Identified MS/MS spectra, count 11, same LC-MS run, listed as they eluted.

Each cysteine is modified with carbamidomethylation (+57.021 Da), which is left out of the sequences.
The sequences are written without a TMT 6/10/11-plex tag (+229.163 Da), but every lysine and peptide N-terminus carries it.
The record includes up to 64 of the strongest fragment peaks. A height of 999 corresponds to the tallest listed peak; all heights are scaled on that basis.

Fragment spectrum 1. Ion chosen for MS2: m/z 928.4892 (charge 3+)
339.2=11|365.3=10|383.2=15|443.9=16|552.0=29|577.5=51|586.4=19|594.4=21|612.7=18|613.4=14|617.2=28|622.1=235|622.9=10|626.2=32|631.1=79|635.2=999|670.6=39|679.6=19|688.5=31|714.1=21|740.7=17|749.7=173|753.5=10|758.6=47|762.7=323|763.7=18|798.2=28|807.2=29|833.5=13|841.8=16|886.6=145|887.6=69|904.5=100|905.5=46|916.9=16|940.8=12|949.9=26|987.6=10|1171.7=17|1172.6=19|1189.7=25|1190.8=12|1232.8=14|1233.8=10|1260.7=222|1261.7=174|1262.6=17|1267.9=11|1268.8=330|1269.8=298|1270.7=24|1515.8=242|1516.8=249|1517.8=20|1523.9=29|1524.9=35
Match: AQTSTDAPTSAPSAPPSTPTPSAGK (99%)
Peak assignments:
635.2 → y11++
1268.8 → y11+
762.7 → y14++
1269.8 → y11+ isotope
1516.8 → b14+ isotope
1515.8 → b14+
1260.7 → b11+
1261.7 → b11+ isotope
749.7 → b14-H2O++
886.6 → y7+
904.5 → b7+
631.1 → b11++
758.6 → b14++
905.5 → b7+ isotope
688.5 → y5+
807.2 → b15++
1523.9 → y14+
552.0 → b9++
1189.7 → b10+
833.5 → b6+
1190.8 → b10+ isotope

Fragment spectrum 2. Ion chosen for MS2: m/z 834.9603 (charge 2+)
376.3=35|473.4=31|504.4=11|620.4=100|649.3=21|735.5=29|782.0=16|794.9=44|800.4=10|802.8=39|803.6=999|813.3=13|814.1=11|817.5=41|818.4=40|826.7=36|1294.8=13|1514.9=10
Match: GNTM[+15.9949]QQFLQK (90%)
Peak assignments:
376.3 → y1+
649.3 → b4+
504.4 → y2+

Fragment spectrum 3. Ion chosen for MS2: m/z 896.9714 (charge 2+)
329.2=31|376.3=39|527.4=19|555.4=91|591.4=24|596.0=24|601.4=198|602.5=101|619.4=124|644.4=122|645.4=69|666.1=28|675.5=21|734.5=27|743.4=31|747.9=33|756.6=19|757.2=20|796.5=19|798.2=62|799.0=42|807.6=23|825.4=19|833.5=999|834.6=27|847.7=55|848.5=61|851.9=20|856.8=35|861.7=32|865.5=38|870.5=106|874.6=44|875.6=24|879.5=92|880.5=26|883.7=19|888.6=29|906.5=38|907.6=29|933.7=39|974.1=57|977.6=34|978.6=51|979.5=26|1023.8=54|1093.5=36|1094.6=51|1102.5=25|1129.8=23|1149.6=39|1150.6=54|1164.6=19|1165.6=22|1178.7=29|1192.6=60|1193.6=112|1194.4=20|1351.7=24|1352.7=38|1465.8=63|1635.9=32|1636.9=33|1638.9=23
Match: VISDCECVPQK (90%)
Peak assignments:
601.4 → y3+
644.4 → b4+
602.5 → y3+ isotope
1192.6 → b8+
1149.6 → y7+
376.3 → y1+
1093.5 → b7+
329.2 → b1+
1351.7 → y9+
1164.6 → a8+

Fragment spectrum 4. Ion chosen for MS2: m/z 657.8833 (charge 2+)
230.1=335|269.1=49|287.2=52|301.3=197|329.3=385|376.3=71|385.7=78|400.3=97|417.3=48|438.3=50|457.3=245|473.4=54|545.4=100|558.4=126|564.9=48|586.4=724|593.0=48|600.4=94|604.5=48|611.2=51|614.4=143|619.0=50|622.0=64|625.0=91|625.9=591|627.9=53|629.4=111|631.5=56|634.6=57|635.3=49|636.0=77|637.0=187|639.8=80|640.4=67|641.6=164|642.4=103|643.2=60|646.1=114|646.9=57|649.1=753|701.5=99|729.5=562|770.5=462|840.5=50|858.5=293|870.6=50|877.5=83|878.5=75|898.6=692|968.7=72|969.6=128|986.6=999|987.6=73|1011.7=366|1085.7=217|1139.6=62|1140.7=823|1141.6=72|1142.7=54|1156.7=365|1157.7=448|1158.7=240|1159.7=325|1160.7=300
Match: VQEALQIER (99%)
Peak assignments:
986.6 → y8+
1140.7 → b8+
649.1 → prec-H2O++
586.4 → b3+
898.6 → b6+
729.5 → y6+
770.5 → b5+
329.3 → b1+
1011.7 → b7+
858.5 → y7+
457.3 → b2+
301.3 → a1+
969.6 → y8-NH3+
558.4 → a3+
629.4 → a4+
545.4 → y4+
400.3 → y3-NH3+
987.6 → y8+ isotope
968.7 → y8-H2O+
1141.6 → b8+ isotope
287.2 → y2-NH3+
840.5 → y7-H2O+
870.6 → a6+
417.3 → y3+

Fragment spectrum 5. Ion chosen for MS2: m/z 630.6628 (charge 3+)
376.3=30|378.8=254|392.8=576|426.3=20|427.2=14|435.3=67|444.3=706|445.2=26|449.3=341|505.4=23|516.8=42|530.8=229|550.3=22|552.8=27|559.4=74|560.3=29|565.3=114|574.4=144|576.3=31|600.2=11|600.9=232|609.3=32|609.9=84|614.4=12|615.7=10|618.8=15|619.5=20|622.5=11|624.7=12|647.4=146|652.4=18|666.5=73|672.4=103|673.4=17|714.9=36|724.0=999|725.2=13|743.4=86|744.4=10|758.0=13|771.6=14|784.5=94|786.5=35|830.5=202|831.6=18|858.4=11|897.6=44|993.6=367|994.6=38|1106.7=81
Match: VSCAHIYSALDPTAR (99%)
Peak assignments:
724.0 → b11++
444.3 → y4+
392.8 → b5++
993.6 → y9+
449.3 → b6++
600.9 → b9-H2O++
530.8 → b7++
830.5 → y8+
647.4 → b4+
574.4 → b8++
565.3 → b8-H2O++
672.4 → y6+
784.5 → b5+
743.4 → y7+
609.9 → b9++
1106.7 → y10+
559.4 → y5+
666.5 → b10++
897.6 → b6+
994.6 → y9+ isotope
714.9 → b11-H2O++
576.3 → b3+
560.3 → y5+ isotope
445.2 → y4+ isotope
426.3 → y4-H2O+
831.6 → y8+ isotope
673.4 → y6+ isotope
744.4 → y7+ isotope

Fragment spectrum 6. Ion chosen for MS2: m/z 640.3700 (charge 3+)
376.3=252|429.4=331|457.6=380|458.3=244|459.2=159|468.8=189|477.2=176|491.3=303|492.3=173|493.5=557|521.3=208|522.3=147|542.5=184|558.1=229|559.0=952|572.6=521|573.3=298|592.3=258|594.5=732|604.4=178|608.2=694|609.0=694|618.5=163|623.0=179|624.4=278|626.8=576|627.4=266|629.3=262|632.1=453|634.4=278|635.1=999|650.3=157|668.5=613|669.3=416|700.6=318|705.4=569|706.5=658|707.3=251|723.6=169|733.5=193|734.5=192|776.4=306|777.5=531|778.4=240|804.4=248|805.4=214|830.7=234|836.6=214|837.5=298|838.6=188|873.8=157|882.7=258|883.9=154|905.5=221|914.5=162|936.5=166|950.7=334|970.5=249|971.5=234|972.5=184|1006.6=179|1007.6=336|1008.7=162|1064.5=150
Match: VEPIPAIGHATLGTASR (99%)
Peak assignments:
608.2 → b10++
668.5 → b4+
626.8 → y13++
705.4 → y7+
572.6 → b9++
457.6 → y9++
776.4 → y8+
491.3 → y5+
970.5 → y10+
836.6 → b6+
542.5 → y11++
1006.6 → b8+
604.4 → y6+

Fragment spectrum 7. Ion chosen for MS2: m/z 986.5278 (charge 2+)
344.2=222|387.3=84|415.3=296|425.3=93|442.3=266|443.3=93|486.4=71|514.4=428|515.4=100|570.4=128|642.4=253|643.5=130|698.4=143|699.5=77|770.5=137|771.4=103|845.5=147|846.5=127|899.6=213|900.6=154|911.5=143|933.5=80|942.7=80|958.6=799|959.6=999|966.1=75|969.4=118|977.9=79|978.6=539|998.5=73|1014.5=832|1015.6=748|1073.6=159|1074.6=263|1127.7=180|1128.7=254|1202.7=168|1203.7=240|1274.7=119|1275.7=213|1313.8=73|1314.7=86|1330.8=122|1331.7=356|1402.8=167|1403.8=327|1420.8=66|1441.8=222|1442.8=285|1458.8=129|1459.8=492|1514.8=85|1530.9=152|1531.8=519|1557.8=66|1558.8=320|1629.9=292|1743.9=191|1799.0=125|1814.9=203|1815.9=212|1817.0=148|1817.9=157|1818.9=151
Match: NAVQQEDLFQQPGLR (99%)
Peak assignments:
1014.5 → b7+
958.6 → y8+
514.4 → b3+
415.3 → b2+
442.3 → y4+
642.4 → b4+
1441.8 → y12-NH3+
344.2 → b1+
899.6 → b6+
1127.7 → b8+
1202.7 → y10+
1402.8 → b10+
1073.6 → y9+
900.6 → b6+ isotope
1530.9 → b11+
845.5 → y7+
698.4 → y6+
770.5 → b5+
643.5 → b4+ isotope
1458.8 → y12+
570.4 → y5+
1330.8 → y11+
1274.7 → b9+
515.4 → b3+ isotope
443.3 → y4+ isotope
425.3 → y4-NH3+
387.3 → a2+
699.5 → y6+ isotope
1313.8 → y11-NH3+
486.4 → a3+
1557.8 → y13+

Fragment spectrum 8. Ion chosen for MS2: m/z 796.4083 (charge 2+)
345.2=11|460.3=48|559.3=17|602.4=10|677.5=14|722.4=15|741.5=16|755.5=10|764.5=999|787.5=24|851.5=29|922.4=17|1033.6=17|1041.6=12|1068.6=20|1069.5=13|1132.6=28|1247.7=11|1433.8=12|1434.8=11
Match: DDVYEAFM[+15.9949]K (90%)
Peak assignments:
460.3 → b2+
851.5 → b5+
1132.6 → y7+
787.5 → prec-H2O++
559.3 → b3+
922.4 → b6+
722.4 → b4+
345.2 → b1+

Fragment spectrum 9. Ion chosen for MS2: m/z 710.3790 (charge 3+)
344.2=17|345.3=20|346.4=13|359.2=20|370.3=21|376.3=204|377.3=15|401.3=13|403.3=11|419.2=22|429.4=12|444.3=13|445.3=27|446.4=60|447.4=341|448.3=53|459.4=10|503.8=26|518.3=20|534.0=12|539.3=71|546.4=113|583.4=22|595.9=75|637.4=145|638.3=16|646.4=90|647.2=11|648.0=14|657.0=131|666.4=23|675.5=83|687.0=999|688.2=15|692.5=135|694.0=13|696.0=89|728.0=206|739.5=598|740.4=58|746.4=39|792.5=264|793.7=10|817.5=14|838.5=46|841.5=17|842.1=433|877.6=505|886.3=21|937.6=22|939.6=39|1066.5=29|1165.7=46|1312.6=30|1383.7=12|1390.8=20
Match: SYESQIEVM[+15.9949]AAEVAK (99%)
Peak assignments:
877.6 → b14++
842.1 → b13++
447.4 → y2+
792.5 → b12++
728.0 → b11++
376.3 → y1+
692.5 → b10++
657.0 → b9++
546.4 → y3+
675.5 → y4+
448.3 → y2+ isotope
1165.7 → b8+
746.4 → y5+
1312.6 → b9+
1066.5 → b7+
937.6 → b6+
583.4 → b8++
377.3 → y1+ isotope
817.5 → y6+
1383.7 → b10+

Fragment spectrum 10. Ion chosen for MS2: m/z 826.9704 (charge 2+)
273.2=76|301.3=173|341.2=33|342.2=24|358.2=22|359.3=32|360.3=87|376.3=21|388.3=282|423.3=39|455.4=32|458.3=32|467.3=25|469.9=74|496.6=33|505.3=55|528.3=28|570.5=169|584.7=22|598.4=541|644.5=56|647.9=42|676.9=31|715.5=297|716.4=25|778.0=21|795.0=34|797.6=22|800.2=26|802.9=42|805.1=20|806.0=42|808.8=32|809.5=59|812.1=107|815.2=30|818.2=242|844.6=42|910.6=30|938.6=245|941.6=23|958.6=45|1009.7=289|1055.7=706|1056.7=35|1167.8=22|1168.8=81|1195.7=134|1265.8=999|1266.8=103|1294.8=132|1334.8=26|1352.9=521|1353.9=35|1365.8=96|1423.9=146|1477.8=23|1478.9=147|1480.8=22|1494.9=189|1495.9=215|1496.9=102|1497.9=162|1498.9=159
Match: ASPLPNEAWVALR (99%)
Peak assignments:
1265.8 → y11+
1055.7 → y9+
598.4 → b4+
1352.9 → y12+
715.5 → y6+
1009.7 → b8+
388.3 → b2+
938.6 → b7+
818.2 → prec-H2O++
301.3 → b1+
570.5 → a4+
1478.9 → b12+
1195.7 → b9+
1294.8 → b10+
1266.8 → y11+ isotope
1365.8 → b11+
360.3 → a2+
1168.8 → y10+
273.2 → a1+
809.5 → b6+
644.5 → y5+
958.6 → y8+
844.6 → y7+
1056.7 → y9+ isotope
1353.9 → y12+ isotope
359.3 → y3+
458.3 → y4+
676.9 → y12++
910.6 → a7+
1334.8 → y12-H2O+
467.3 → b3-H2O+
716.4 → y6+ isotope
941.6 → y8-NH3+
358.2 → y6++
1167.8 → a9+

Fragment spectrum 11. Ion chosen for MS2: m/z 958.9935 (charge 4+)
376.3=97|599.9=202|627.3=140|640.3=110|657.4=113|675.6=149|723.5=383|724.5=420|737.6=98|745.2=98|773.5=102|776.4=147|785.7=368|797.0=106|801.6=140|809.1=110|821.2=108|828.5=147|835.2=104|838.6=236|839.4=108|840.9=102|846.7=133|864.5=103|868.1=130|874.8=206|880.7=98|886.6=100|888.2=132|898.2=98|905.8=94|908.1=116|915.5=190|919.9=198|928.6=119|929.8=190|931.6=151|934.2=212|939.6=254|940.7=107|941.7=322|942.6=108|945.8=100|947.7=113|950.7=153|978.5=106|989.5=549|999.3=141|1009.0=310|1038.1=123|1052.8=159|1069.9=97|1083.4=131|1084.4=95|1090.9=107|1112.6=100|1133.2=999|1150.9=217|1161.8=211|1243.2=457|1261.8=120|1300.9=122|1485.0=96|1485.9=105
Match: GQPFGAAVSTAGEVVFQTGMVGYPEALTDPSYK (90%)
Peak assignments:
989.5 → b18++
723.5 → y4+
785.7 → y12++
939.6 → y6+
838.6 → y5+
874.8 → b16++
1052.8 → y7+
675.6 → y10++
1083.4 → b20++
839.4 → y5+ isotope
940.7 → y6+ isotope
835.2 → y13++
376.3 → y1+

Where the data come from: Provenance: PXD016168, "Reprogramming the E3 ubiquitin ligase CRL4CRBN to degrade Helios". The sample is from Homo sapiens. The sample: run type: fraction series; strain: Jurkat; material: cells; health: T-cell acute lymphoblastic leukemia cell line; time: 4 hours; tmt channels: vehicle (DMSO) x3, ALV1 1 µM, ALV2 1 µM; fraction: 11. Digestion protease: trypsin. The spectra come from Orbitrap Fusion Lumos, and fragmentation was by CID. Low-resolution MS/MS; allow 0.5 m/z on fragment masses.